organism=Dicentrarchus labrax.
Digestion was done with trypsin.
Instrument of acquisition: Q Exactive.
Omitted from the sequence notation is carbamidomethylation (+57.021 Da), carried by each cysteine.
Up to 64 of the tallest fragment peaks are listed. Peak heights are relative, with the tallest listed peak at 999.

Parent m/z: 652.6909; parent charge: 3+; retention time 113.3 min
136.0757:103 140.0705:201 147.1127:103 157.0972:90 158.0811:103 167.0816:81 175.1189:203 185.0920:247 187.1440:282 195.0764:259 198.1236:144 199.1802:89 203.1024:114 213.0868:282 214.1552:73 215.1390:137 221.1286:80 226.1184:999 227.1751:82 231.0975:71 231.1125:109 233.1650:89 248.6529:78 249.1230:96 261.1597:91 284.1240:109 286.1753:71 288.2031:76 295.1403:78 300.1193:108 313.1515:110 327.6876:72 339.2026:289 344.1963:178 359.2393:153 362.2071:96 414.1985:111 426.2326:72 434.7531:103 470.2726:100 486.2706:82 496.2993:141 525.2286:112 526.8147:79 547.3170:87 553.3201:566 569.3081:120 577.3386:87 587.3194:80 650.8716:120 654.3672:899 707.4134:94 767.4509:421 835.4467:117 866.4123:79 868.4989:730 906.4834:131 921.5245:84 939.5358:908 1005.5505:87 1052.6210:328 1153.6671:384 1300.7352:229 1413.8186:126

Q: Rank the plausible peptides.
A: ETSPQLFTIATLTGHAIR - 99%

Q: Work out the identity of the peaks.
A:
- internal SP-CO, 157.0972
- internal SP-H2O, 167.0816
- y1, 175.1189
- internal SP, 185.0920
- internal TI-CO, 187.1440
- internal PQ-CO, 198.1236
- a2, 203.1024
- b2-H2O, 213.0868
- internal TI, 215.1390
- internal FT-CO, 221.1286
- internal PQ, 226.1184
- b2, 231.0975
- internal FT-H2O, 231.1125
- internal LF-CO, 233.1650
- y4++, 248.6529
- internal FT, 249.1230
- internal LF, 261.1597
- internal TIA, 286.1753
- y2, 288.2031
- internal SPQ-H2O, 295.1403
- b3-H2O, 300.1193
- internal SPQ, 313.1515
- y6++, 327.6876
- internal PQL, 339.2026
- internal LFT-H2O, 344.1963
- y3, 359.2393
- internal LFT, 362.2071
- internal TSPQ, 414.1985
- internal SPQL, 426.2326
- y8++, 434.7531
- y9++, 470.2726
- internal PQLF, 486.2706
- y4, 496.2993
- b5-H2O, 525.2286
- y10++, 526.8147
- y5, 553.3201
- y11++, 577.3386
- internal PQLFT, 587.3194
- y12++, 650.8716
- y6, 654.3672
- y13++, 707.4134
- y7, 767.4509
- y8, 868.4989
- y9-H2O, 921.5245
- y9, 939.5358
- y10, 1052.6210
- y11, 1153.6671
- y12, 1300.7352
- y13, 1413.8186